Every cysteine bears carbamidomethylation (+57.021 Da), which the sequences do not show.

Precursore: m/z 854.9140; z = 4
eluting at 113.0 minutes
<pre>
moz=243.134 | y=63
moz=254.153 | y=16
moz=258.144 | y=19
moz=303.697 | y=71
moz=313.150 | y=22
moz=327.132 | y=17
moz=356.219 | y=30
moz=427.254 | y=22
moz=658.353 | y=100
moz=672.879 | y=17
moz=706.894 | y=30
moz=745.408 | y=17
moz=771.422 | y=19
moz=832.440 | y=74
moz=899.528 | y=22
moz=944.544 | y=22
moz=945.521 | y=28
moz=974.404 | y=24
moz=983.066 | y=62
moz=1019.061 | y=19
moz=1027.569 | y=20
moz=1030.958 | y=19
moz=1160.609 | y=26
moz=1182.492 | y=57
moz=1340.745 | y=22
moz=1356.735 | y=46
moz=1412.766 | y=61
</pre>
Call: DNTKGDKTEYSFDSGSTNLPSQVLSAALN(deam)LDK
Conf.: 50%
Competing matches: another sequence or form (50%)
Neutral mass: 3415.627 Da
Peak assignments:
  313.150 PSQ internal
  745.408 y7
  832.440 y8
  945.521 y9
  974.404 b18++
  1027.569 y10-NH3
  1030.958 b19++
  1356.735 y13

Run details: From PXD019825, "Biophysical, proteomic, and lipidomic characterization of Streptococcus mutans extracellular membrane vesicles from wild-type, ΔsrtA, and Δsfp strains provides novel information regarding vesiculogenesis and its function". The sample material stems from Streptococcus mutans serotype C. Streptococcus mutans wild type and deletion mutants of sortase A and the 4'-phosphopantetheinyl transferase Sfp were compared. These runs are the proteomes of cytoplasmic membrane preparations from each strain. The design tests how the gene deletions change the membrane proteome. Conditions of this sample: material: cytoplasmic membrane; medium: Terleckyj defined medium; genotype: srtA deletion. The sample was digested using trypsin. What were the spectra measured on? Q Exactive HF.